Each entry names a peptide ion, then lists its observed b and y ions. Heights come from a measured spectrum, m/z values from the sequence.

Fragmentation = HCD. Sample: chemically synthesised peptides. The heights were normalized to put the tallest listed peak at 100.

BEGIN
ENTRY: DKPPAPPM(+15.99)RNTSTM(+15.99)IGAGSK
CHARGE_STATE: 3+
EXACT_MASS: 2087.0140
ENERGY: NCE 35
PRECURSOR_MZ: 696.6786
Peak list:
790.382=100 (y15^2+)
874.427=94 (y17^2+)
419.225=61 (y5)
291.166=55 (y3)
244.129=51 (b2)
147.113=45 (y1)
922.953=45 (y18^2+)
234.145=33 (y2)
362.203=24 (y4)
532.309=24 (y6)
825.901=24 (y16^2+)
341.182=21 (b3)
741.856=18 (y14^2+)
867.424=9 (y9)
509.272=6 (b5)
611.306=6 (b11^2+)
679.344=6 (y7)
780.392=6 (y8)
778.863=3 (b14^2+)
835.405=3 (b15^2+)
END

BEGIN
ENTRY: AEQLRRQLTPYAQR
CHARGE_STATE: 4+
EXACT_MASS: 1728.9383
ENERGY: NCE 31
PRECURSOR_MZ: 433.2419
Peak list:
548.815=100 (b9^2+)
374.215=82 (y3)
537.278=27 (y4)
175.119=24 (y1)
303.178=23 (y2)
634.331=21 (y5)
498.291=20 (b8^2+)
317.669=11 (y5^2+)
510.627=11 (y12^3+)
553.641=11 (y13^3+)
678.873=11 (b11^2+)
366.212=10 (b9^3+)
441.749=10 (b7^2+)
201.087=6 (b2)
332.530=4 (b8^3+)
377.720=3 (b6^2+)
187.611=2 (y3^2+)
294.835=1 (b7^3+)
END

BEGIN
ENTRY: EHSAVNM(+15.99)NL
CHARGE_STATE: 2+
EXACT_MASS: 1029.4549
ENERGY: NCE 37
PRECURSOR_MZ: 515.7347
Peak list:
638.289=100 (b6)
267.109=99 (b2)
524.246=72 (b5)
425.178=59 (b4)
354.141=42 (b3)
132.102=15 (y1)
246.145=15 (y2)
393.166=14 (b7^2+)
785.325=14 (b7)
319.648=9 (b6^2+)
213.093=2 (b4^2+)
262.627=2 (b5^2+)
677.329=2 (y6)
899.368=2 (b8)
END

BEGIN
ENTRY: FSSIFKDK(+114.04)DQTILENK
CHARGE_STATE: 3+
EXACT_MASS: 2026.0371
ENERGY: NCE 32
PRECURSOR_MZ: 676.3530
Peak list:
261.156=100 (y2)
503.282=81 (y4)
796.918=66 (y12^2+)
896.976=56 (y14^2+)
235.108=48 (b2)
940.492=46 (y15^2+)
940.973=43 (b15^2+)
390.198=41 (y3)
723.383=39 (y11^2+)
717.414=36 (y6)
1317.664=32 (y10)
147.113=28 (y1)
616.366=25 (y5)
960.500=25 (y8)
845.473=24 (y7)
853.460=19 (y13^2+)
1445.759=11 (y11)
322.140=10 (b3)
1202.638=10 (y9)
435.224=8 (b4)
END

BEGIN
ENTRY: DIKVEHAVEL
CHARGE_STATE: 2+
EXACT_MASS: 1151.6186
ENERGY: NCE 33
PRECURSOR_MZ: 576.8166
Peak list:
397.214=100 (b7^2+)
361.695=97 (b6^2+)
229.118=91 (b2)
132.102=40 (y1)
793.420=31 (b7)
511.269=26 (b9^2+)
261.145=20 (y2)
446.748=20 (b8^2+)
892.489=14 (b8)
462.761=11 (y8^2+)
519.303=11 (y9^2+)
568.309=11 (y5)
722.383=11 (b6)
924.515=11 (y8)
349.179=9 (y6^2+)
585.324=9 (b5)
456.282=6 (b4)
796.420=6 (y7)
1021.531=6 (b9)
360.213=3 (y3)
END